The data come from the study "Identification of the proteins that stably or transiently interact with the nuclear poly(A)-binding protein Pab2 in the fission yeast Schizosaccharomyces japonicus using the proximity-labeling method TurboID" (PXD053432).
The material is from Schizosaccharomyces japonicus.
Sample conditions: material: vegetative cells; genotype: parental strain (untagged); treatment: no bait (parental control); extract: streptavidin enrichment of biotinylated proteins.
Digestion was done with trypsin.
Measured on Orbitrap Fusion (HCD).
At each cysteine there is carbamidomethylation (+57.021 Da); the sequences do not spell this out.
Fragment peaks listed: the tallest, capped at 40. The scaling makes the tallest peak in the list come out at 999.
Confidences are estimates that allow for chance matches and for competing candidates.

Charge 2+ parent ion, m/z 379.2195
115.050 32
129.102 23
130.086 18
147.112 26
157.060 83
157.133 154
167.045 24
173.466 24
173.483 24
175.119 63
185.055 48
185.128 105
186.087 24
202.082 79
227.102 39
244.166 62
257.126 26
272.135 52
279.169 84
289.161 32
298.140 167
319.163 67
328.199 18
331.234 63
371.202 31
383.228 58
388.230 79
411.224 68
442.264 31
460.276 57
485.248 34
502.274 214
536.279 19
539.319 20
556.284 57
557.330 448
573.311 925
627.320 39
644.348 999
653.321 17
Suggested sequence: IAANVNR (secure)
Calculated monoisotopic mass: 756.4242 Da
Error: +0.3 ppm
Share of listed intensity explained: 64%
Cleavages seen: 6 of 6
Residues whose order the peaks leave open: none
Ions assigned:
115.050 32 ?
129.102 23 ?
130.086 18 ?
147.112 26 ?
157.060 83 ?
157.133 154 a2
167.045 24 ?
173.466 24 ?
173.483 24 ?
175.119 63 y1
185.055 48 ?
185.128 105 b2
186.087 24 int(AN)
202.082 79 ?
227.102 39 ?
244.166 62 ?
257.126 26 int(AAN)
272.135 52 y2-NH3
279.169 84 ?
289.161 32 y2
298.140 167 ?
319.163 67 ?
328.199 18 ?
331.234 63 ?
371.202 31 y3-NH3
383.228 58 ?
388.230 79 y3
411.224 68 ?
442.264 31 ?
460.276 57 ?
485.248 34 y4-NH3
502.274 214 y4
536.279 19 ?
539.319 20 ?
556.284 57 y5-NH3
557.330 448 ?
573.311 925 y5
627.320 39 y6-NH3
644.348 999 y6
653.321 17 ?